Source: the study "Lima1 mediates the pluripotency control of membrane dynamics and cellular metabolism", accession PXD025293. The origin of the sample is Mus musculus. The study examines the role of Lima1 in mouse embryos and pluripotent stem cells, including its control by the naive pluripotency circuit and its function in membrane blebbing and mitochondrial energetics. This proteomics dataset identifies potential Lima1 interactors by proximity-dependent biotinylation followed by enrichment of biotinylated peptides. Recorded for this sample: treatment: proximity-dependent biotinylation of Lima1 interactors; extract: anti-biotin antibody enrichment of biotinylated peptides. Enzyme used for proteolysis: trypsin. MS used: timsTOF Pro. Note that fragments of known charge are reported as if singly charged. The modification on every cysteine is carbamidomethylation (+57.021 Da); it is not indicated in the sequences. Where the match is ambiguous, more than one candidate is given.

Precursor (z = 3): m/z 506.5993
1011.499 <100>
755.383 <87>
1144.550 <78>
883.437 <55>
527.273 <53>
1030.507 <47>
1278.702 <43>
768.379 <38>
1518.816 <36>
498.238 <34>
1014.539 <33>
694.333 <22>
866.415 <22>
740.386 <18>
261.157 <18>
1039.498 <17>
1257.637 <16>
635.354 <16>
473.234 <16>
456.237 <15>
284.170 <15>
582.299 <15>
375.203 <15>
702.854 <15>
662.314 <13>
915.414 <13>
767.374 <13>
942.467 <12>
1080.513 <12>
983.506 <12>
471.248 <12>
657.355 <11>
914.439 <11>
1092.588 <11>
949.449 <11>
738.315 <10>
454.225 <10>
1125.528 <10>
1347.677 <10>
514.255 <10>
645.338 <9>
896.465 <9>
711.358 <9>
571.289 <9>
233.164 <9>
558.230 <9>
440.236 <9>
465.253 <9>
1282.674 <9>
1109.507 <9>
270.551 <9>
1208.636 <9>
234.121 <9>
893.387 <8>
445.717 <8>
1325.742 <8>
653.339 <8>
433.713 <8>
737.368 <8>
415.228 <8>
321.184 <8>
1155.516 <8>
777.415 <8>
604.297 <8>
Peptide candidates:
1. LFINFQDLGWHK 99%
Calculated monoisotopic mass: 1516.7827 Da; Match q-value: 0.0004; Neutral mass: 1516.776 Da
Assigned peaks: 284.170 [y2 +HK]; 527.273 [y4 +GW]; 755.383 [y6 +DL]; 883.437 [y7 +Q]; 1030.507 [y8 +F]; 1144.550 [y9 +N]; 1257.637 [y10 +I]; 702.854 [y11^2 +F]; 261.157 [b2 +LF]; 635.354 [b5 +INF]; 737.368 [y6-18]; 866.415 [y7-17]; 433.713 [y7-17^2]; 694.333 [y11-17^2]; 233.164 [a2]; 375.203 [internal FIN]